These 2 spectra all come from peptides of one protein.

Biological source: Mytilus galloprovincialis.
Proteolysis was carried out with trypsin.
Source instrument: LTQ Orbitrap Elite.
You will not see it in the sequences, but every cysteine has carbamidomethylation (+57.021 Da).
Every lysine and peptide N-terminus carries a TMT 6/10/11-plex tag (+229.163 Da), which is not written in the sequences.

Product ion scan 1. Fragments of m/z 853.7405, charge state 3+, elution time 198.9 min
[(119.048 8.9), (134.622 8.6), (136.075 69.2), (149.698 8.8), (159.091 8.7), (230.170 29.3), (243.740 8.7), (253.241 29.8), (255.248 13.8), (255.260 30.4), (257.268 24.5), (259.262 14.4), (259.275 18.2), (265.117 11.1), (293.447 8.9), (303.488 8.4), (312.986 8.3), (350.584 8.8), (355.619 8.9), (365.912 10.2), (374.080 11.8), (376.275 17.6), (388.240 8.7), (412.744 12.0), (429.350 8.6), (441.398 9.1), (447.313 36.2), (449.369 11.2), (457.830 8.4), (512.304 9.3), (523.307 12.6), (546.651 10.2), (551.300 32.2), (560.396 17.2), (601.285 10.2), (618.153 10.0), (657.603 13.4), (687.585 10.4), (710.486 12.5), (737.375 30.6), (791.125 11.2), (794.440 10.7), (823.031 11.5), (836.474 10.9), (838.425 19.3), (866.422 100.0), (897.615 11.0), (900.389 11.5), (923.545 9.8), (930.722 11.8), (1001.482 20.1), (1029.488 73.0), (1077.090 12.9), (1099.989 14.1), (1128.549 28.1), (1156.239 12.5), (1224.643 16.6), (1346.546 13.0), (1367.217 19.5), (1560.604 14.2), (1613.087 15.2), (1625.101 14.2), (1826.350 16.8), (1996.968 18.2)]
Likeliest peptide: ASYWEYVYEDSMDMIAK, confident, 99%
Fragment annotation: 136.075 Y immonium; 159.091 W immonium; 230.170 cleaved tag; 376.275 y(1); 388.240 b(2); 447.313 y(2); 523.307 a(3); 551.300 b(3); 560.396 y(3); 737.375 b(4); 838.425 a(5); 866.422 b(5); 1029.488 b(6); 1128.549 b(7)

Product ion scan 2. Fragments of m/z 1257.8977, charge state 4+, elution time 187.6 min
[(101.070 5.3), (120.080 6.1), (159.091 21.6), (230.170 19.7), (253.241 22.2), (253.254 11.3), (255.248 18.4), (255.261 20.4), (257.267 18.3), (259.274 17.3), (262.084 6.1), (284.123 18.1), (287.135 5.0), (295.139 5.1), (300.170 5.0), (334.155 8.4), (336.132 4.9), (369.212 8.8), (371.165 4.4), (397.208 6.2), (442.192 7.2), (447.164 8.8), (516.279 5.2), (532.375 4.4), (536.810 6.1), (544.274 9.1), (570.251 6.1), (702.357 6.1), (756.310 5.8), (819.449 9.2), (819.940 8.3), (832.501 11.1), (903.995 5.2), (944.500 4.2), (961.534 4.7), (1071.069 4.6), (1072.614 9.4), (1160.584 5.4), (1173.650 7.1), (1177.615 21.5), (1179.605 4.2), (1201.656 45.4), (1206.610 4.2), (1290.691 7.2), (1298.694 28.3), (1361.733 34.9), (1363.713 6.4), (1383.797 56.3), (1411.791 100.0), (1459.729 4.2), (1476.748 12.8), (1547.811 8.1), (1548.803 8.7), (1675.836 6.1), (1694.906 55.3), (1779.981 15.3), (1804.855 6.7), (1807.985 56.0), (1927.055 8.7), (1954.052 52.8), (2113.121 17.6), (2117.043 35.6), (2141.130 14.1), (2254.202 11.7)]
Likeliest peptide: GNAGKGEEPLPEGLFWLLCTGQVPSQEQADAISEEWNKR, confident, 99%
Fragment annotation: 101.070 Q immonium; 120.080 F immonium; 159.091 W immonium; 230.170 cleaved tag; 262.084 internal-CT; 284.123 internal-PEG; 287.135 internal-TGQ; 300.170 internal-WL; 334.155 internal-FW; 397.208 internal-LPEG; 442.192 internal-PSQE; 447.164 internal-CTGQ; 532.375 y(2); 536.810 b(7)++; 544.274 internal-PEGLF; 570.251 internal-PSQEQ; 819.449 b(12)++; 832.501 y(4); 944.500 y(5)-NH3; 961.534 y(5); 1071.069 b(16)++; 1072.614 b(7); 1160.584 y(7)-NH3; 1177.615 y(7); 1201.656 b(8); 1206.610 y(29)+++; 1290.691 y(8); 1298.694 b(9); 1361.733 y(9); 1383.797 a(10); 1411.791 b(10); 1459.729 y(10)-NH3; 1476.748 y(10); 1547.811 y(11); 1548.803 b(25)++; 1675.836 y(12); 1694.906 b(13); 1807.985 b(14); 2117.043 y(16); 2141.130 b(16); 2254.202 b(17)

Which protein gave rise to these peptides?
Citrate synthase (MGAL_10B048303, A0A8B6C153).

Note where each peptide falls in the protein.
GNAGKGEEPLPEGLFWLLCTGQVPSQEQADAISEEWNKR (110-148), ASYWEYVYEDSMDMIAK (196-212).

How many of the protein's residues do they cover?
12% (56 of 469 residues).